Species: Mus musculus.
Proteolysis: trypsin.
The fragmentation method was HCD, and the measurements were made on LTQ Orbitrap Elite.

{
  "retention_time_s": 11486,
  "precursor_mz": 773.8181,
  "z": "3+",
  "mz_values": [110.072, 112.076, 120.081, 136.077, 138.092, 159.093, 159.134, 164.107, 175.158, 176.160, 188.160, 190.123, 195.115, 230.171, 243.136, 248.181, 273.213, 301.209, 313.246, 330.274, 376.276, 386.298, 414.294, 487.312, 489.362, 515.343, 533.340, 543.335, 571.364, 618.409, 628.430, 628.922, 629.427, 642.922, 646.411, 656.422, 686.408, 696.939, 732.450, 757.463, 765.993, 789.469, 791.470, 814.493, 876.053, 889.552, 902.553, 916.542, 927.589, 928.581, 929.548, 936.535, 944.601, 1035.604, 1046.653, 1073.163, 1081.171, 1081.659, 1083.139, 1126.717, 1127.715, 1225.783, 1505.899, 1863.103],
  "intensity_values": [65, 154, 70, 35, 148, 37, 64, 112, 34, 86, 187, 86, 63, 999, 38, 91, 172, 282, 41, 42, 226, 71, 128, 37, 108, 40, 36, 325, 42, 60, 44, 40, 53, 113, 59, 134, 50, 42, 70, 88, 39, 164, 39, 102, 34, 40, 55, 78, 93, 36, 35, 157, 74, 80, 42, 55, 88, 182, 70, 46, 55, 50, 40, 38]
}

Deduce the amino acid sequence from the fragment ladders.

Precursor record: m/z 773.8181 | charge 3+ | neutral mass 2318.432 Da.

For the y series, read from the C-terminus and start from water plus a proton (19.018):
y1 376.276: +357.258 = K(+229.16)
y2 489.362: +113.086 = L/I
y3 618.409: +129.047 = E
y4 732.450: +114.041 = N
y5 789.469: +57.019 = G
y6 936.535: +147.066 = F
y7 1035.604: +99.069 = V
How far from the last y ion to MH+? 1283.84 = a stretch of undetermined residues

Take a proton (1.007) as the start and read the b series from the N-terminus:
b1 301.209: +300.202 = A with the terminal +229.16
b2 414.294: +113.085 = L/I
b3 543.335: +129.041 = E
b4 656.422: +113.087 = L/I
b5 757.463: +101.041 = T
b6 814.493: +57.030 = G
b7 927.589: +113.096 = L/I

b 927.589 plus y 1035.604 differs from the neutral mass plus two protons by 357.25 = K(+229.16)

Match: (+229.16)-ALELTGLK(+229.16)VFGNEIK(+229.16), calculated mass 2318.418 Da. Telling L from I takes more than these masses.

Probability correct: 0.99
Explained peaks:
120.081 imm F
230.171 intact tag
243.136 int(LE)
273.213 a1
301.209 b1
376.276 y1
386.298 a2
414.294 b2
489.362 y2
515.343 a3
543.335 b3
618.409 y3
628.430 a4
629.427 int(TGLK(+229.16))
642.922 b8^2
656.422 b4
696.939 y8^2
732.450 y4
757.463 b5
765.993 b10^2
789.469 y5
814.493 b6
927.589 b7
936.535 y6
1035.604 y7